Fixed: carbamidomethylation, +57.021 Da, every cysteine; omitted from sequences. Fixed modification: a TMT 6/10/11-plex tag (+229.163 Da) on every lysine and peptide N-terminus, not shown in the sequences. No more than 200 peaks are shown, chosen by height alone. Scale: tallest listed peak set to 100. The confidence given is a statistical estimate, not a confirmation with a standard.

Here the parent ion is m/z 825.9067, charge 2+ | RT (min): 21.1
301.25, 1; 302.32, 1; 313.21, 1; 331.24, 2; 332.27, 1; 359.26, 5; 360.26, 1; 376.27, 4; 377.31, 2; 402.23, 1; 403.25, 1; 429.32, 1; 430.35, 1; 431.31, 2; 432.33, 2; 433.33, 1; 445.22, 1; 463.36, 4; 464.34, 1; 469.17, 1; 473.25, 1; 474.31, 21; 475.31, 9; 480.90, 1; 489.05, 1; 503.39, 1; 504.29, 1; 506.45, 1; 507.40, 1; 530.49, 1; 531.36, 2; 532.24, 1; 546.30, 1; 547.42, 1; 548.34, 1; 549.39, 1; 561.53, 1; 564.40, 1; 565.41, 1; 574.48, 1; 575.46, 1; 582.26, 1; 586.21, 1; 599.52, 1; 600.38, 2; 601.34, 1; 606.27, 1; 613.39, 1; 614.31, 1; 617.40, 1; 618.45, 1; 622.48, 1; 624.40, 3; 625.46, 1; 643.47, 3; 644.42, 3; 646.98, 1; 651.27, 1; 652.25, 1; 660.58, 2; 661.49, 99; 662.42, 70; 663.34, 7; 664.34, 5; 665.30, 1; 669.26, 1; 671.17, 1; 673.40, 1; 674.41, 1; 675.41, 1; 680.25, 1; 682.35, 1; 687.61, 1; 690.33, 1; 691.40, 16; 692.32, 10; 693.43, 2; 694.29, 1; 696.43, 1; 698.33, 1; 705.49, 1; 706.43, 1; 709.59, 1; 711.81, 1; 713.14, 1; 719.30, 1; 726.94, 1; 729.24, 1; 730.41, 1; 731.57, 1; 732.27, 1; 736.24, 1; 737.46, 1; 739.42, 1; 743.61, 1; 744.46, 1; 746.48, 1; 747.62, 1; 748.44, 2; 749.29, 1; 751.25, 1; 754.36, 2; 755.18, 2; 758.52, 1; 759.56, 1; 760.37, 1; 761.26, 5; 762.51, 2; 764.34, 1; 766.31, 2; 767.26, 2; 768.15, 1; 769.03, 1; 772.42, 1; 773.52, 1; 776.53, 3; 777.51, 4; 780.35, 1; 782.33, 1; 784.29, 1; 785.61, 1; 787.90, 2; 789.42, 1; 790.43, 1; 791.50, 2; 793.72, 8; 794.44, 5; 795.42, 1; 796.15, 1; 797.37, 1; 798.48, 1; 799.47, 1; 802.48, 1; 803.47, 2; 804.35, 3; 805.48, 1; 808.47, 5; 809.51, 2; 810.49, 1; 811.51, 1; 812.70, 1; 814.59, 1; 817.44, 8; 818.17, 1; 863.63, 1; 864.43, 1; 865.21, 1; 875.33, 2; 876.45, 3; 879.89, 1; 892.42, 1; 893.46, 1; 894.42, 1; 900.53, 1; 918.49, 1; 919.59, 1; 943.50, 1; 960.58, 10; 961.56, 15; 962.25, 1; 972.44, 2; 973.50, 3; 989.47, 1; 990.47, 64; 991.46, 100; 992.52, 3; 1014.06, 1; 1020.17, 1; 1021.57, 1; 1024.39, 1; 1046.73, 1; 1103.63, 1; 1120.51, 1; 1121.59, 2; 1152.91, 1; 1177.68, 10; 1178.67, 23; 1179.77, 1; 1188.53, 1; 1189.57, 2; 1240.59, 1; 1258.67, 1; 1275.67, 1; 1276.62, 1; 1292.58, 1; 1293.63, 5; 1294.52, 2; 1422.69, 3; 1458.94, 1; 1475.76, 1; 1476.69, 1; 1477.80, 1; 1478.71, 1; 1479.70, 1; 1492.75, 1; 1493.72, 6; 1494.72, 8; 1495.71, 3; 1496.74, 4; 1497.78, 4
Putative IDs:
#1 EDGCPSDPTSK | secure, 99%
Mods: only the fixed ones
Formula: C62[13C]8H113N15[15N]2O26S
Calculated mass: 1649.7972 Da
Share of listed intensity explained: 36%
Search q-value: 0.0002
Neutral mass: 1649.799 Da
Order not fixed by the main ion series: G3-C4, P5-S6, P8-T9
Labelled peaks: 376.27 is y1; 463.36 is y2; 661.49 is y4; 776.53 is y5; 960.58 is y7; 1177.68 is y9; 359.26 is b1; 474.31 is b2; 691.40 is b4; 875.33 is b6; 990.47 is b7; 643.47 is y4-H2O; 331.24 is a1; 360.26 is b1 13C; 464.34 is y2 13C; 475.31 is b2 13C

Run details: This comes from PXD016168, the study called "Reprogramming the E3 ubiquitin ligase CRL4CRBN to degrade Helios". Sample from Homo sapiens. Recorded for this sample: run type: fraction series; strain: Jurkat; material: cells; health: T-cell acute lymphoblastic leukemia cell line; time: 4 hours; tmt channels: vehicle (DMSO) x3, ALV1 1 µM, ALV2 1 µM; fraction: 23. Digest: trypsin. Acquisition: CID on Orbitrap Fusion Lumos. Fragment m/z values are accurate only to about 0.5.